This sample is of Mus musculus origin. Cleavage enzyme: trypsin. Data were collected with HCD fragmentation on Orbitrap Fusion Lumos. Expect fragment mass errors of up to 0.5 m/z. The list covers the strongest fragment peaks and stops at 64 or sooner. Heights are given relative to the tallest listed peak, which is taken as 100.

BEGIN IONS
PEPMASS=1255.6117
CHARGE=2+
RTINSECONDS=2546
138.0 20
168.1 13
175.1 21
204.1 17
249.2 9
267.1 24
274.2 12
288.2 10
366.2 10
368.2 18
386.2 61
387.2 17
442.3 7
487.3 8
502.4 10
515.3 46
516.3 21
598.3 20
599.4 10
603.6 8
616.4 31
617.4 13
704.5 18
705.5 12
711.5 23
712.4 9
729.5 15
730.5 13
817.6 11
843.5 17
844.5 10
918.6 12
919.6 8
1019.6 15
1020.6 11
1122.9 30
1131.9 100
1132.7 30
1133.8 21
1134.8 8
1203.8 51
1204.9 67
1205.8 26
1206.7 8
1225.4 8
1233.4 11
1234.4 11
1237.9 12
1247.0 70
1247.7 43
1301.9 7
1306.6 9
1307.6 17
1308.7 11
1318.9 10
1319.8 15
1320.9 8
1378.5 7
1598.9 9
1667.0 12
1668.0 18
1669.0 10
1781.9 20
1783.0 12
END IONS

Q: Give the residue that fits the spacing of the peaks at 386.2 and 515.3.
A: Difference 129.1, in line with glutamate (E) (residue mass 129.0).

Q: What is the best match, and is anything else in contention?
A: TFHETLNCCGSNALTTLTTTILR, 0.90

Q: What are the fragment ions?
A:
  175.1 y1 +R
  288.2 y2 +L
  502.4 y4 +TI
  603.6 y5 +T
  704.5 y6 +T
  817.6 y7 +L
  918.6 y8 +T
  1019.6 y9 +T
  1132.7 y10 +L
  1203.8 y11 +A
  1668.0 y16
  1781.9 y17 +N
  1131.9 y21^2+
  1204.9 y22^2+ +F
  249.2 b2 +TF
  386.2 b3 +H
  515.3 b4 +E
  616.4 b5 +T
  729.5 b6 +L
  843.5 b7 +N
  1307.6 b12
  1378.5 b13 +A
  1122.9 y21-H2O^2+
  368.2 b3-H2O
  598.3 b5-H2O
  711.5 b6-H2O
  487.3 a4
  1247.0 p-H2O^2+
  387.2 b3 M+1
  516.3 b4 M+1
  599.4 b5-H2O M+1
  617.4 b5 M+1
  712.4 b6-H2O M+1
  844.5 b7 M+1
  919.6 y8 M+1
  1020.6 y9 M+1
  1133.8 y10 M+1
  1308.7 b12 M+1
  1669.0 y16 M+1
  1783.0 y17 M+1

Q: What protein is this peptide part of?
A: CD81 antigen (Cd81, P35762), residues 149 to 171.

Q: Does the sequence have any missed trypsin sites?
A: No missed cleavages.